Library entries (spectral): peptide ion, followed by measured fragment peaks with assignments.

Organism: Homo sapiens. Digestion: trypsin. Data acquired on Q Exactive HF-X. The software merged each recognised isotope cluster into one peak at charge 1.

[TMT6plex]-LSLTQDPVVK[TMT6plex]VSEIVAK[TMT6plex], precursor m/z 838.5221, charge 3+
<peaks>
110.0715(116)
120.0810(105)
133.0433(53)
136.0760(89)
173.1501(71)
175.1194(75)
186.1534(46)
188.1601(52)
230.1709(999) = intact tag
248.1814(56)
315.2602(144) = a1
343.2552(224) = b1
376.2767(242) = y1
390.2108(46)
430.2874(178) = b2
447.3139(197) = y2
543.3717(129) = b3
546.3828(132) = y3
644.4196(78) = b4
653.4563(60) = internal PVVK[TMT6plex]
659.4678(80) = y4
772.4788(69) = b5
875.5426(161) = y6
887.5063(510) = b6
968.5986(48)
974.6112(101) = y7
1083.6281(48) = b8
1331.8691(119) = y8
1430.9384(99) = y9
1470.9366(130)
1539.9569(144) = b10
1627.0613(615) = y11
1676.9385(71)
1855.1008(104) = b13
1968.1875(54) = b14
2171.3113(57) = y16
2356.4392(85)
2358.4485(175)
2496.5500(46)
2513.5623(583) = precursor
</peaks>
Reliability: confident

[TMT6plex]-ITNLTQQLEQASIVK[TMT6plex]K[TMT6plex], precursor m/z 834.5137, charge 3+
<peaks>
101.0711(166) = imm. Q
102.0552(67) = imm. E
110.0715(127)
120.0811(116)
136.0761(173)
173.1501(74)
216.0985(133) = internal TN
230.1709(999) = intact tag
244.0935(82)
248.1814(90)
257.1252(68) = internal QQ
315.2603(155) = a1
343.2552(209) = b1
376.2768(278) = y1
444.3033(84) = b2
558.3469(233) = b3
643.4360(63) = a4
671.4311(272) = b4
733.5358(191) = y2
754.4682(207) = b5-H2O
772.4791(259) = b5
832.6044(197) = y3
882.5271(96) = b6-H2O
900.5382(170) = b6
945.6898(97) = y4
1028.5968(274) = b7
1032.7211(259) = y5
1103.7588(188) = y6
1141.6816(113) = b8
1214.7938(63) = y7-NH3
1231.8170(156) = y7
1270.7235(84) = b9
1360.8608(145) = y8
1416.7531(141)
1473.9449(101) = y9
2327.3850(63)
2344.4111(243)
2347.4192(102)
2484.5173(161)
2501.5364(763) = precursor
</peaks>
Reliability: confident

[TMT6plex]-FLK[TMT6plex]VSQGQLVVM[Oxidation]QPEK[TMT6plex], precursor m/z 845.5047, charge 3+
<peaks>
101.0712(48) = imm. Q
110.0715(89)
136.0761(57)
175.1194(81)
230.1709(598) = intact tag
272.1729(61)
301.2082(140)
376.2767(359) = y1
377.2397(68) = b1
414.2928(110)
505.3196(66) = y2
602.3729(730) = y3
614.2523(226)
712.4210(74) = y4-H2O
713.4046(114) = y4-NH3
813.4706(189) = y5-CH4SO
847.5828(128) = b3
912.5380(153) = y6-CH4SO
946.6514(90) = b4
1011.6071(48) = y7-CH4SO
1033.6840(85) = b5
1133.7489(60) = a6
1161.7432(141) = b6
1189.6960(44)
1218.7644(146) = b7
1235.7906(118)
1276.6951(53)
1318.8282(333) = a8
1346.8235(999) = b8
1401.7389(56)
1431.9132(158) = a9
1459.9113(683) = b9
1530.9819(107) = a10
1558.9772(445) = b10
1635.0684(45)
1658.0459(141) = b11
2273.2427(44)
2314.3860(74)
2430.3679(86)
2470.5078(78)
</peaks>
Reliability: confident